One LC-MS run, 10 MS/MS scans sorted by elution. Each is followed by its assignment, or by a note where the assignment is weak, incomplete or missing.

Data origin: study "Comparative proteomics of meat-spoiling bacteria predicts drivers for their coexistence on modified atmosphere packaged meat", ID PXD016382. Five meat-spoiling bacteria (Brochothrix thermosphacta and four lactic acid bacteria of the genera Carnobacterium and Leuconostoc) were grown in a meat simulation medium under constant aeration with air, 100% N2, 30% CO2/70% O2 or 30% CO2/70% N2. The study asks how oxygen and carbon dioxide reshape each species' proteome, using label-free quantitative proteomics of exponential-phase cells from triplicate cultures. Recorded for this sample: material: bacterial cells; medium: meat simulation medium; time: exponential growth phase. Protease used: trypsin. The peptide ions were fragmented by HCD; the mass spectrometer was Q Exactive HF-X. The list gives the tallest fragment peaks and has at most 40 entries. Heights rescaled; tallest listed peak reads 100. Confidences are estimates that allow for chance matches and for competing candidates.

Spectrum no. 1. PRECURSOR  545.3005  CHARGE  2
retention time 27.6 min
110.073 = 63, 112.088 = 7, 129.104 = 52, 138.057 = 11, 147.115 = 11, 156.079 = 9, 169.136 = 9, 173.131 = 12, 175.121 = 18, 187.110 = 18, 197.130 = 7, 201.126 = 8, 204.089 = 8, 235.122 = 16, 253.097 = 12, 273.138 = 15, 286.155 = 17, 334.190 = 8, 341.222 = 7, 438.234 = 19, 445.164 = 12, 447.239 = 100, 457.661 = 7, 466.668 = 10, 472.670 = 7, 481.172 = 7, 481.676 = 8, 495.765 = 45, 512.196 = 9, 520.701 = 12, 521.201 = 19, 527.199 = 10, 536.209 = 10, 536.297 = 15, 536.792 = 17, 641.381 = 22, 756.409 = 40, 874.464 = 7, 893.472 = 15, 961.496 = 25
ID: KSLDEIQEK
Certainty: high
Other candidates: none found
Neutral mass: 1088.586 Da
Ions assigned: 129.104 (y1-H2O); 961.496 (y8); 536.297 (precursor-H2O++); 147.115 (y1); 874.464 (y7)

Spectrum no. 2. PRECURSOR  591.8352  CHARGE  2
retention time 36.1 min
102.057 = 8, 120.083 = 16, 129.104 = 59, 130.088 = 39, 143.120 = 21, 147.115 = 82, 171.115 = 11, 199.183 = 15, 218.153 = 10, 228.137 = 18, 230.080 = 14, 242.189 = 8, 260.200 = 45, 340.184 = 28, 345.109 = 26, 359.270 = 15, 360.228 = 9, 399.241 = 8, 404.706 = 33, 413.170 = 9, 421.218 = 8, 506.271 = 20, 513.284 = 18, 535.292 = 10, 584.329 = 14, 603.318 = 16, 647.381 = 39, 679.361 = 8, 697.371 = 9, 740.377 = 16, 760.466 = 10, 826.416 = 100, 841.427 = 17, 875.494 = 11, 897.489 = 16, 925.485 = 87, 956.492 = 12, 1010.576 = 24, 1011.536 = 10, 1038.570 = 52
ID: ILEDSHLVTR
Certainty: moderate
Other candidates: none found
Neutral mass: 1181.656 Da
Ions assigned: 404.706 (b7++); 199.183 (a2); 956.492 (y8); 535.292 (y9++)

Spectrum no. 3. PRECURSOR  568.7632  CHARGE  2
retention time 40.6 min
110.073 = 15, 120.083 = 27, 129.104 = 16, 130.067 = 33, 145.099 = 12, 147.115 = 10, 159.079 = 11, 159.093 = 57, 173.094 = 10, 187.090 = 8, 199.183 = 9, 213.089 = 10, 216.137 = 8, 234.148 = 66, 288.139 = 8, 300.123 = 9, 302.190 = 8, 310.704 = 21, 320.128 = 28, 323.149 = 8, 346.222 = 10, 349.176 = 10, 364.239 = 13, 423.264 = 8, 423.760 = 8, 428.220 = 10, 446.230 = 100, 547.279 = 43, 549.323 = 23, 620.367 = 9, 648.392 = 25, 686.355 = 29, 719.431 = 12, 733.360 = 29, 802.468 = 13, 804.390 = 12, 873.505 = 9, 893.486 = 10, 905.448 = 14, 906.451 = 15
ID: FGDMPDEVAR
Certainty: low
Other candidates: none found
Neutral mass: 1135.512 Da
Ions assigned: 686.355 (y6); 320.128 (b3); 120.083 (imm(F)); 187.090 (b2-H2O)

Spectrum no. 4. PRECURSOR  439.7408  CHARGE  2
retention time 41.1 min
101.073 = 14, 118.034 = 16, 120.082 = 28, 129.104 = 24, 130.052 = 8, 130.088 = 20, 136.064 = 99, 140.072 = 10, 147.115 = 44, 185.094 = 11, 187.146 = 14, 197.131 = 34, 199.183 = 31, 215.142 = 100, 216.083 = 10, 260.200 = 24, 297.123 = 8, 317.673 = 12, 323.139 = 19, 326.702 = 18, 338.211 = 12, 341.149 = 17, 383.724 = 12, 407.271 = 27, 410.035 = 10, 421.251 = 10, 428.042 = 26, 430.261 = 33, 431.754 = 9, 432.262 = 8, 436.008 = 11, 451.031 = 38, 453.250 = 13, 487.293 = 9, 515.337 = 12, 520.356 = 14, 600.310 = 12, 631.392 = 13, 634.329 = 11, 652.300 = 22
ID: LIFDDQK
Certainty: high
Other candidates: none found
Neutral mass: 877.467 Da
Ions assigned: 147.115 (y1); 199.183 (a2); 120.082 (imm(F)); 129.104 (y1-H2O); 652.300 (y5); 130.088 (y1-NH3)

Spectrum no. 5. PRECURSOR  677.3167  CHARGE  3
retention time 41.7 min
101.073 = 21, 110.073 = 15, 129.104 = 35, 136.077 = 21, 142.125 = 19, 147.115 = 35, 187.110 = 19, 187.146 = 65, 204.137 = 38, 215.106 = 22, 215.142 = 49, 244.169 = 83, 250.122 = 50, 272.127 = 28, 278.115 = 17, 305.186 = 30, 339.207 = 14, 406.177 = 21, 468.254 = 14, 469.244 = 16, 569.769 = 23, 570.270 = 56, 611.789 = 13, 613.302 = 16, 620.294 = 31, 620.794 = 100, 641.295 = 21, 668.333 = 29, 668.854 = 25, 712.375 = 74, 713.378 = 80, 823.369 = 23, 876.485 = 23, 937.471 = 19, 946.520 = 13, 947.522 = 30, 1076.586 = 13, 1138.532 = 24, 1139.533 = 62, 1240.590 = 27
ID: VDGIGVMDHYTTNMHDPK
Certainty: high
Other candidates: none found
Neutral mass: 2028.928 Da
Ions assigned: 244.169 (y2); 147.115 (y1); 129.104 (y1-H2O); 272.127 (b3); 823.369 (y14++); 215.106 (b2); 136.077 (imm(Y)); 187.110 (a2); 110.073 (imm(H))

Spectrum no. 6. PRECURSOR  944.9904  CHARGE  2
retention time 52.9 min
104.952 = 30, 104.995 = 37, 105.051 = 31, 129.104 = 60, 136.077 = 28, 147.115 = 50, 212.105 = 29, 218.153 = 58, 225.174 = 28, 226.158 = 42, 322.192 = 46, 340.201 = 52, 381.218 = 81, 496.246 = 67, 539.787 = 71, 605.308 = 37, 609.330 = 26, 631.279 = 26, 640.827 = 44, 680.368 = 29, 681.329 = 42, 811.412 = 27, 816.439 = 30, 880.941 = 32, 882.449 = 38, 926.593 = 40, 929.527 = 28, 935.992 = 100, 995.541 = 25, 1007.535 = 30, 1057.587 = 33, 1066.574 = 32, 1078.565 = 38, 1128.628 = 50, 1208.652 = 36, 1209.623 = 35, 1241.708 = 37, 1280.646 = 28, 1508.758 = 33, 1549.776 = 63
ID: KPNPEDAAALAMAIDYAK
Certainty: very high
Other candidates: none found
Neutral mass: 1887.966 Da
Ions assigned: 935.992 (precursor-H2O++); 381.218 (y3); 539.787 (b11++); 496.246 (y4); 1549.776 (y15); 129.104 (y1-H2O); 218.153 (y2); 340.201 (b3); 147.115 (y1); 322.192 (b3-H2O); 640.827 (b13++); 681.329 (b6); 226.158 (b2); 882.449 (y8); 1078.565 (b11); 605.308 (b12++); 1208.652 (y12); 1508.758 (b15); 1066.574 (y10); 880.941 (y17++); 1007.535 (b10); 212.105 (internal PN); 680.368 (y6); 136.077 (imm(Y)); 1280.646 (b13); 811.412 (y7); 609.330 (y5); 995.541 (y9)
Probable second peptide in the scan: QIDQYLAQLQQQGISR/2 at m/z 945.01, with 816.439 (y7); 929.527 (y8); 1057.587 (y9); 1128.628 (y10); 1241.708 (y11)

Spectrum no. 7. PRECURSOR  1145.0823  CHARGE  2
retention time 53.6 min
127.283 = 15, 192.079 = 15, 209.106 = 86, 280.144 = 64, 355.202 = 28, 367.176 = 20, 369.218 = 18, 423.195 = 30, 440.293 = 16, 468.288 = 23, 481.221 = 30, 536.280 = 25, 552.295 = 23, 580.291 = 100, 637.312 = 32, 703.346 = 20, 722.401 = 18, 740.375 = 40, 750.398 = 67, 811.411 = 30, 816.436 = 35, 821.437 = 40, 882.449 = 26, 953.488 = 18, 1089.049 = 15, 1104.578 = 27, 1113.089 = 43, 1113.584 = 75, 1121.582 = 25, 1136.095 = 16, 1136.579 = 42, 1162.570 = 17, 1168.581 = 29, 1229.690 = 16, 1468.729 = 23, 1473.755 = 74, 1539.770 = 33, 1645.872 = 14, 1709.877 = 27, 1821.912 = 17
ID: AHASNVGIASNVSQAAAGFLM(ox)EK
Certainty: very high
Other candidates: none found
Neutral mass: 2288.150 Da
Ions assigned: 580.291 (b6); 209.106 (b2); 1113.584 (precursor-CH4SO++ 13C); 750.398 (b8); 280.144 (b3); 1113.089 (precursor-CH4SO++); 821.437 (b9); 740.375 (y6); 1539.770 (y15); 637.312 (b7); 423.195 (y3); 811.411 (y7); 481.221 (b5); 1168.581 (y11); 1709.877 (y17); 1104.578 (y11-CH4SO); 882.449 (y8); 536.280 (y4); 1121.582 (b12); 1468.729 (y14); 552.295 (b12-H2O++); 367.176 (b4); 953.488 (y9); 722.401 (a8); 1645.872 (y17-CH4SO)
Probable second peptide in the scan: IPSAVGYQPTLATEMGQLQER/2 at m/z 1145.09, with 369.218 (b4); 468.288 (b5); 816.436 (b8); 1162.570 (y10); 1473.755 (y13); 1821.912 (y16)

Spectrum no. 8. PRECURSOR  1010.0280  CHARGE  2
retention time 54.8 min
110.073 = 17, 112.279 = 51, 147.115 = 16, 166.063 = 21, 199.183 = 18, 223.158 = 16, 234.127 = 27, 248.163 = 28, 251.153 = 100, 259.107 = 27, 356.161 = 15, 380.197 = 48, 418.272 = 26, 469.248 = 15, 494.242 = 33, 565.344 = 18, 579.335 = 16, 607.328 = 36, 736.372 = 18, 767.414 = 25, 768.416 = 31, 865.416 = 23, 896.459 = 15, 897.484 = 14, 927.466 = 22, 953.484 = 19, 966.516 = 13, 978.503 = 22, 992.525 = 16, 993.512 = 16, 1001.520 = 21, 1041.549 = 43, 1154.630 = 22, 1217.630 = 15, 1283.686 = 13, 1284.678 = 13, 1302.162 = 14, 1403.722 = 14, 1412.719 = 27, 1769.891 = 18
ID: LHENIEELGSANFFGITK
Certainty: very high
Other candidates: none found
Neutral mass: 2018.041 Da
Ions assigned: 251.153 (b2); 380.197 (b3); 1041.549 (y10); 607.328 (b5); 494.242 (b4); 248.163 (y2); 1412.719 (y13); 418.272 (y4); 865.416 (b7); 978.503 (b8); 1154.630 (y11); 1001.520 (precursor-NH3++); 953.484 (y17++); 565.344 (y5); 736.372 (b6); 110.073 (imm(H)); 223.158 (a2); 579.335 (a5); 147.115 (y1); 1284.678 (y12 13C); 1283.686 (y12); 966.516 (y9-H2O)

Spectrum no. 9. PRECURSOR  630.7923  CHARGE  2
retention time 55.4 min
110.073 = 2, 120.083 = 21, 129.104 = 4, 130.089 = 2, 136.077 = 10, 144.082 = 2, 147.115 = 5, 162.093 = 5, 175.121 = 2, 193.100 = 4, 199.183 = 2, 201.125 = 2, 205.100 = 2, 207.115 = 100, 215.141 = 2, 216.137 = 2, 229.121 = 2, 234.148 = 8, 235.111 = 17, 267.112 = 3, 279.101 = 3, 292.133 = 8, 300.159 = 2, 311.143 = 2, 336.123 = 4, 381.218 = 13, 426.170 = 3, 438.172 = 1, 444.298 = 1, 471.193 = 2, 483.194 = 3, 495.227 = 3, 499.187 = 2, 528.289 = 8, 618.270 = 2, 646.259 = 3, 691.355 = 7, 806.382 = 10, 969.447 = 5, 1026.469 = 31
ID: SFGYDYFFSK
Certainty: very high
Other candidates: none found
Neutral mass: 1259.570 Da
Ions assigned: 207.115 (a2); 1026.469 (y8); 120.083 (imm(F)); 235.111 (b2); 381.218 (y3); 136.077 (imm(Y)); 806.382 (y6); 234.148 (y2); 528.289 (y4); 292.133 (b3); 691.355 (y5); 969.447 (y7); 147.115 (y1); 129.104 (y1-H2O); 336.123 (internal GYD); 279.101 (internal YD); 426.170 (internal DYF); 483.194 (internal FGYD); 205.100 (internal FG); 311.143 (internal YF); 130.089 (y1-NH3); 499.187 (internal GYDY); 216.137 (y2-H2O)

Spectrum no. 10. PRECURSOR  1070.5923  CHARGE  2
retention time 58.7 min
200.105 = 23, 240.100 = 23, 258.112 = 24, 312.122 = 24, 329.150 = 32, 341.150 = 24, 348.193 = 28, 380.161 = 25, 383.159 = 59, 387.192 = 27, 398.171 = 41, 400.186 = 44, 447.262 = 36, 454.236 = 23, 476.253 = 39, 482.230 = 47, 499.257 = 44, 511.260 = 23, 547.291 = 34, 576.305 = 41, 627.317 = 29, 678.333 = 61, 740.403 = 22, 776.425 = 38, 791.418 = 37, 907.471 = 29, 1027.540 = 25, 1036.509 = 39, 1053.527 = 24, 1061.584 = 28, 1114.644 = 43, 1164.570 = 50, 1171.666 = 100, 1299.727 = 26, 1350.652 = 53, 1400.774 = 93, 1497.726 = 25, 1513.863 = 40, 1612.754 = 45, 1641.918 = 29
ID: QAEAVQITQGPLLIMAGAGSGK
Certainty: very high
Other candidates: none found
Neutral mass: 2139.170 Da
Ions assigned: 1171.666 (y13); 1400.774 (y15); 678.333 (y8); 383.159 (b4-NH3); 482.230 (b5-NH3); 400.186 (b4); 499.257 (b5); 1114.644 (y12); 1513.863 (y16); 476.253 (y6); 791.418 (y9); 547.291 (y7); 329.150 (b3); 627.317 (b6); 1641.918 (y17); 1061.584 (precursor-H2O++); 348.193 (y4); 1299.727 (y14); 312.122 (b3-NH3); 200.105 (b2); 740.403 (b7)
Probable second peptide in the scan: EQTGIDFWQEMSIETAQK/2 at m/z 1071.01, with 258.112 (b2); 447.262 (y4); 576.305 (y5); 776.425 (y7); 907.471 (y8); 1036.509 (y9); 1164.570 (y10); 1350.652 (y11); 1497.726 (y12); 1612.754 (y13)